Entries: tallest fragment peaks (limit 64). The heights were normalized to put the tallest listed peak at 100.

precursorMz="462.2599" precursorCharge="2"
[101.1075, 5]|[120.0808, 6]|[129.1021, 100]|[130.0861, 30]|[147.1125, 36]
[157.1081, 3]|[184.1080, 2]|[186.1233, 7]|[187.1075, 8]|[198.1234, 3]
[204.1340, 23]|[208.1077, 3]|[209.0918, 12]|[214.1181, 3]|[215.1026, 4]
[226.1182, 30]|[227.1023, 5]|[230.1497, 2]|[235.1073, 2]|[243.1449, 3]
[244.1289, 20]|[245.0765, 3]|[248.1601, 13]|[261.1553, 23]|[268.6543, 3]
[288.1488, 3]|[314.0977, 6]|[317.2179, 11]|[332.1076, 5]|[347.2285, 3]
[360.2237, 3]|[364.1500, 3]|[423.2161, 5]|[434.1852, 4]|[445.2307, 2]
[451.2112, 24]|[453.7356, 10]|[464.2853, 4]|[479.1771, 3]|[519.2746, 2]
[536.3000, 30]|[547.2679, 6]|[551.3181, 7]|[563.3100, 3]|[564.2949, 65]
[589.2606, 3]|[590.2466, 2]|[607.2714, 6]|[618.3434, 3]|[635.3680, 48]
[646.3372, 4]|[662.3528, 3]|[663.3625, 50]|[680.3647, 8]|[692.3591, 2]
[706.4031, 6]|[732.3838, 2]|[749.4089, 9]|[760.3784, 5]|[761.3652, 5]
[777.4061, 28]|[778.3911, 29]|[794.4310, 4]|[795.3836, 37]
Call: RMYIVNK (99%)
Modifications: none; Error: -0.7 ppm; Matched intensity: 62%; Bond coverage: 5 of 6; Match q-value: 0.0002; Protein: Microfibrillar-associated protein 5 (MFAP5, Q13361); Position in protein: 115-121
Identified fragments:
imm K	101.1075
y1-H2O+	129.1021
y1-NH3+	130.0861
y1+	147.1125
y2-H2O+	243.1449
y2-NH3+	244.1289
y2+	261.1553
b2+	288.1488
y3+	360.2237
a3+	423.2161
b3-NH3+	434.1852
b3+	451.2112
a4+	536.3000
b4-NH3+	547.2679
b4+	564.2949
a5+	635.3680
b5-NH3+	646.3372
b5+	663.3625
a6+	749.4089
b6-NH3+	760.3784
b6+	777.4061

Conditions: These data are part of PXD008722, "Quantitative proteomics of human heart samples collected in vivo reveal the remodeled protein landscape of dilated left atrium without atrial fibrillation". The biological material was derived from Homo sapiens. Sample details: material: right atrium biopsy; clinical group: mitral valve regurgitation; fraction: 3. The digest was prepared with trypsin. Mass spectrometer Q Exactive, fragmentation HCD.